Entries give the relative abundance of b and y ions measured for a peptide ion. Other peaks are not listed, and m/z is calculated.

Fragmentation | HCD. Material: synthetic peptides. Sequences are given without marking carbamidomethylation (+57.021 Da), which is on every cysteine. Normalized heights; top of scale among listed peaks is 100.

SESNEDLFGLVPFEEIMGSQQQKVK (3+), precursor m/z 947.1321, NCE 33
824.92 Th, 100 <y(14)++>
1648.84 Th, 63 <y(14)+>
1033.55 Th, 54 <y(9)+>
902.51 Th, 51 <y(8)+>
217.08 Th, 42 <b(2)+>
1275.67 Th, 22 <y(11)+>
147.11 Th, 21 <y(1)+>
1404.72 Th, 18 <y(12)+>
1146.63 Th, 18 <y(10)+>
874.46 Th, 15 <y(15)++>
374.28 Th, 14 <y(3)+>
502.33 Th, 12 <y(4)+>
959.51 Th, 12 <y(17)++>
304.11 Th, 11 <b(3)+>
845.48 Th, 11 <y(7)+>
662.23 Th, 10 <b(6)+>
702.86 Th, 9 <y(12)++>
1033.04 Th, 8 <y(18)++>
246.18 Th, 7 <y(2)+>
630.39 Th, 7 <y(5)+>
1551.78 Th, 7 <y(13)+>
547.20 Th, 7 <b(5)+>
758.45 Th, 5 <y(6)+>
418.16 Th, 5 <b(4)+>

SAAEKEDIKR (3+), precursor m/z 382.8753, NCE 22
494.77 Th, 100 <y(8)++>
208.65 Th, 31 <y(3)++>
159.08 Th, 17 <b(2)+>
530.29 Th, 15 <y(9)++>
731.32 Th, 12 <b(7)+>
459.26 Th, 10 <y(7)++>
394.73 Th, 9 <y(6)++>
660.37 Th, 4 <y(5)+>
303.21 Th, 4 <y(2)+>
175.12 Th, 3 <y(1)+>
531.32 Th, 2 <y(4)+>
788.46 Th, 2 <y(6)+>
230.11 Th, 2 <b(3)+>
416.30 Th, 2 <y(3)+>
266.17 Th, 2 <y(4)++>
616.29 Th, 1 <b(6)+>
359.16 Th, 1 <b(4)+>
330.69 Th, 1 <y(5)++>

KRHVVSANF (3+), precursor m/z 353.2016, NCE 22
446.76 Th, 100 <b(8)++>
389.74 Th, 78 <b(7)++>
166.09 Th, 38 <y(1)+>
354.22 Th, 29 <b(6)++>
310.70 Th, 10 <b(5)++>
620.40 Th, 6 <b(5)+>
521.33 Th, 4 <b(4)+>
778.47 Th, 3 <b(7)+>
261.17 Th, 3 <b(4)++>

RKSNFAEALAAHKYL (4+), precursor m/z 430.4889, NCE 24
452.74 Th, 100 <b(8)++>
509.28 Th, 40 <b(9)++>
543.80 Th, 31 <y(10)++>
508.28 Th, 29 <y(9)++>
417.22 Th, 28 <b(7)++>
351.70 Th, 28 <y(6)++>
560.32 Th, 24 <y(4)+>
316.18 Th, 23 <y(5)++>
280.66 Th, 22 <y(4)++>
702.39 Th, 20 <y(6)+>
408.24 Th, 19 <y(7)++>
544.80 Th, 19 <b(10)++>
631.36 Th, 18 <y(5)+>
475.60 Th, 17 <b(13)+++>
423.26 Th, 17 <y(3)+>
132.10 Th, 17 <y(1)+>
443.76 Th, 16 <y(8)++>
352.70 Th, 15 <b(6)++>
529.95 Th, 15 <b(14)+++>
295.17 Th, 12 <y(2)+>
486.28 Th, 10 <b(4)+>
317.18 Th, 9 <b(5)++>
387.21 Th, 7 <b(11)+++>
411.89 Th, 5 <y(11)+++>
617.33 Th, 5 <y(11)++>
904.46 Th, 5 <b(8)+>
704.38 Th, 4 <b(6)+>
580.31 Th, 4 <b(11)++>
432.90 Th, 4 <b(12)+++>
372.24 Th, 3 <b(3)+>
633.35 Th, 3 <b(5)+>
363.53 Th, 3 <b(10)+++>
833.43 Th, 2 <b(7)+>
243.64 Th, 2 <b(4)++>
712.89 Th, 2 <b(13)++>
285.20 Th, 2 <b(2)+>
362.87 Th, 2 <y(10)+++>
815.48 Th, 2 <y(7)+>
648.84 Th, 2 <b(12)++>
886.51 Th, 2 <y(8)+>
339.85 Th, 1 <b(9)+++>
1017.55 Th, 1 <b(9)+>
1015.56 Th, 1 <y(9)+>
302.16 Th, 1 <b(8)+++>

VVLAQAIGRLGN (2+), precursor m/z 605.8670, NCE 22
516.29 Th, 100 <y(5)+>
199.14 Th, 83 <b(2)+>
454.79 Th, 70 <b(9)++>
700.41 Th, 69 <y(7)+>
629.37 Th, 63 <y(6)+>
828.47 Th, 60 <y(8)+>
312.23 Th, 60 <b(3)+>
506.80 Th, 58 <y(10)++>
511.32 Th, 51 <b(5)+>
511.33 Th, 51 <b(10)++>
899.51 Th, 51 <y(9)+>
1012.59 Th, 48 <y(10)+>
582.36 Th, 45 <b(6)+>
383.27 Th, 45 <b(4)+>
539.84 Th, 35 <b(11)++>
695.45 Th, 31 <b(7)+>
908.57 Th, 26 <b(9)+>
303.17 Th, 25 <y(3)+>
459.27 Th, 20 <y(4)+>
414.74 Th, 12 <y(8)++>
190.08 Th, 12 <y(2)+>
1021.65 Th, 11 <b(10)+>
133.06 Th, 8 <y(1)+>
752.47 Th, 7 <b(8)+>
450.26 Th, 7 <y(9)++>
556.33 Th, 6 <y(11)++>
1078.67 Th, 4 <b(11)+>
1111.66 Th, 2 <y(11)+>

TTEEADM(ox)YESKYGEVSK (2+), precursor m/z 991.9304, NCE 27
234.14 Th, 100 <y(2)+>
897.47 Th, 96 <y(8)+>
826.36 Th, 81 <y(14)++>
890.88 Th, 81 <y(15)++>
1189.57 Th, 77 <y(10)+>
682.34 Th, 73 <y(6)+>
333.21 Th, 62 <y(3)+>
1522.67 Th, 54 <y(13)+>
761.84 Th, 49 <y(13)++>
1451.64 Th, 48 <y(12)+>
1336.61 Th, 47 <y(11)+>
1749.72 Th, 46 <b(15)+>
1650.65 Th, 45 <b(14)+>
1026.51 Th, 45 <y(9)+>
519.28 Th, 44 <y(5)+>
1086.39 Th, 41 <b(9)+>
461.19 Th, 38 <b(4)+>
647.25 Th, 36 <b(6)+>
941.41 Th, 32 <y(16)++>
532.22 Th, 30 <b(5)+>
1464.58 Th, 27 <b(12)+>
147.11 Th, 27 <y(1)+>
957.35 Th, 27 <b(8)+>
668.81 Th, 25 <y(11)++>
203.10 Th, 18 <b(2)+>
726.32 Th, 18 <y(12)++>
1836.75 Th, 17 <b(16)+>
810.44 Th, 15 <y(7)+>

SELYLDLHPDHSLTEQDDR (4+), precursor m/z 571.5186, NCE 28
217.08 Th, 100 <b(2)+>
656.79 Th, 49 <y(11)++>
895.92 Th, 47 <y(15)++>
763.32 Th, 42 <y(6)+>
689.66 Th, 40 <y(17)+++>
839.38 Th, 37 <y(14)++>
651.97 Th, 37 <y(16)+++>
597.61 Th, 28 <y(15)+++>
290.15 Th, 22 <y(2)+>
781.86 Th, 22 <y(13)++>
660.81 Th, 21 <b(11)++>
725.32 Th, 21 <y(12)++>
977.45 Th, 17 <y(16)++>
175.12 Th, 16 <y(1)+>
721.34 Th, 16 <b(6)+>
533.23 Th, 14 <y(4)+>
662.27 Th, 14 <y(5)+>
330.17 Th, 13 <b(3)+>
963.44 Th, 12 <y(8)+>
559.92 Th, 7 <y(14)+++>
1312.58 Th, 5 <y(11)+>
482.22 Th, 4 <y(8)++>